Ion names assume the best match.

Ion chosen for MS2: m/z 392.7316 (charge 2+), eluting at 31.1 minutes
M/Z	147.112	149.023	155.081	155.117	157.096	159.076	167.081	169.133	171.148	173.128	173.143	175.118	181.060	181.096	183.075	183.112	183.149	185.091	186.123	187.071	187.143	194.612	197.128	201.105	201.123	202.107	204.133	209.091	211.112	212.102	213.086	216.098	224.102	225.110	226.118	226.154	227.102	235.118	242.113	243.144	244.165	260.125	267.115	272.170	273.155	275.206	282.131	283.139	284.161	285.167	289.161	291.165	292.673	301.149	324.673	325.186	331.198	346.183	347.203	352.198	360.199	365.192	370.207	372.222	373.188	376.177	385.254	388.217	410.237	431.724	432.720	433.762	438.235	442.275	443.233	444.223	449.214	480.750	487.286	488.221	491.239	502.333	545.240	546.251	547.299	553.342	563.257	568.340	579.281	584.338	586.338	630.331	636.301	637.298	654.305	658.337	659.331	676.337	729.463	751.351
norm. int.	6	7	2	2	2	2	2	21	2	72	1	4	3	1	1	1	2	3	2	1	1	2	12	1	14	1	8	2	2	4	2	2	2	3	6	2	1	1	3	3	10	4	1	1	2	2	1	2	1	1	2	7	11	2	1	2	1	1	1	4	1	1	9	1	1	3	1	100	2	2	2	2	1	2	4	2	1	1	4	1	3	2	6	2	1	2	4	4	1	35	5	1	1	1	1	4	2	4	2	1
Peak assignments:
  388.217 y4
  173.128 a2
  584.338 y6
  169.133 internal VP-CO
  201.123 b2
  197.128 internal VP
  292.673 y6++
  370.207 y4-H2O
  204.133 y2
  291.165 y3
  147.112 y1
  487.286 y5
  185.091 internal PS
  242.113 internal PSG
  273.155 y3-H2O
  224.102 internal PSG-H2O
  186.123 y2-H2O
  167.081 internal PS-H2O
  157.096 internal PS-CO
  194.612 y4++
  438.235 internal PVPSG
  183.112 b2-H2O
  284.161 y6-NH3++
Possible sequences: {"TVPVPSGK": 0.99}
Theoretical neutral mass: 783.4491 Da; Mass error: -0.5 ppm; Taxon: Homo sapiens

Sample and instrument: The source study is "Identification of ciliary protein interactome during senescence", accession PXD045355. Material from Homo sapiens was analysed. Experimental condition: strain: RPTEC/TERT1; material: renal proximal tubular epithelial cells; genotype: APEX2 only; extract: streptavidin enrichment of biotinylated proteins. enzyme=trypsin. The experiment used Q Exactive as its mass spectrometer.